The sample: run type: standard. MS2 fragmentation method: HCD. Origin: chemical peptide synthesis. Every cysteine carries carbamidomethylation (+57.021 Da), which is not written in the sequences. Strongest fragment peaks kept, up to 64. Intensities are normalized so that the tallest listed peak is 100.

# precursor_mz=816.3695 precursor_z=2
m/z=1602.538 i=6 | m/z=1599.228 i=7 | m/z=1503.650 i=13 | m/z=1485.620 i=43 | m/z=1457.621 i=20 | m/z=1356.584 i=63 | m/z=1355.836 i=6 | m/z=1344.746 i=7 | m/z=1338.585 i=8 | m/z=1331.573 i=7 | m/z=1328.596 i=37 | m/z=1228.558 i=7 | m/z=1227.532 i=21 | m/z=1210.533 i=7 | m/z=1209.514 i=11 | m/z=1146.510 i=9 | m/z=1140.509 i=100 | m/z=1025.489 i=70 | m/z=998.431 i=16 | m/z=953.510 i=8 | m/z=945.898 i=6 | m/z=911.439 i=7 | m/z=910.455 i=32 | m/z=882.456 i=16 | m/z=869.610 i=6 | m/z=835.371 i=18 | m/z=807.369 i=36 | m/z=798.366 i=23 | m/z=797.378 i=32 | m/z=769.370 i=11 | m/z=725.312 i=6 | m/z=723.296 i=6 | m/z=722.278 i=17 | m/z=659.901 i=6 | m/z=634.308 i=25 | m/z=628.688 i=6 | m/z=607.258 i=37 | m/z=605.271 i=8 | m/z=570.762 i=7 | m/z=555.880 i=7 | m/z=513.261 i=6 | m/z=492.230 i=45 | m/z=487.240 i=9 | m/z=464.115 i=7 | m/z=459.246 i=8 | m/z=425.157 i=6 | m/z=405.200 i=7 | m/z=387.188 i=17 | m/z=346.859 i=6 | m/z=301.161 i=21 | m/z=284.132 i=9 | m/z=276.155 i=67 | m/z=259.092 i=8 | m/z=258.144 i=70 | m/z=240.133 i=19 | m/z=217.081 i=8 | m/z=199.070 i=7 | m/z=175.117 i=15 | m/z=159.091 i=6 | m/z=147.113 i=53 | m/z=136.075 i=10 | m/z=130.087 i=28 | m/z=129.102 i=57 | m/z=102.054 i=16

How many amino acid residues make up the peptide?
A total of 13 residues.

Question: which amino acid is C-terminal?
Lysine, written K.

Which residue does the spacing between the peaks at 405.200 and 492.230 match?
Here the gap is 87.030, a match for serine (S) with its residue mass of 87.032.

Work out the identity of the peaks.
y1+ (147.113), y2+ (276.155), y3+ (405.200), y4+ (492.230), y5+ (607.258), y6+ (722.278), y7+ (835.371), y8+ (998.431), y10+ (1331.573), b3+ (301.161), b4+ (487.240), b5+ (634.308), b6+ (797.378), b7+ (910.455), b8+ (1025.489), b9+ (1140.509), b9++ (570.762), b10+ (1227.532), b11+ (1356.584), b12+ (1485.620), y1-H2O+ (129.102), y1-NH3+ (130.087), y2-H2O+ (258.144), y3-H2O+ (387.188), b3-NH3+ (284.132), b10-H2O+ (1209.514), b10-NH3+ (1210.533), b10-H2O++ (605.271), b11-H2O+ (1338.585), a4+ (459.246), a7+ (882.456), a11+ (1328.596), parent-H2O++ (807.369), internal SE-H2O (199.070), internal SE (217.081), internal EE (259.092), imm E (102.054), imm Y (136.075), imm W (159.091)

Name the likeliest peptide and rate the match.
1. SGRWFYLDDSEEK - confident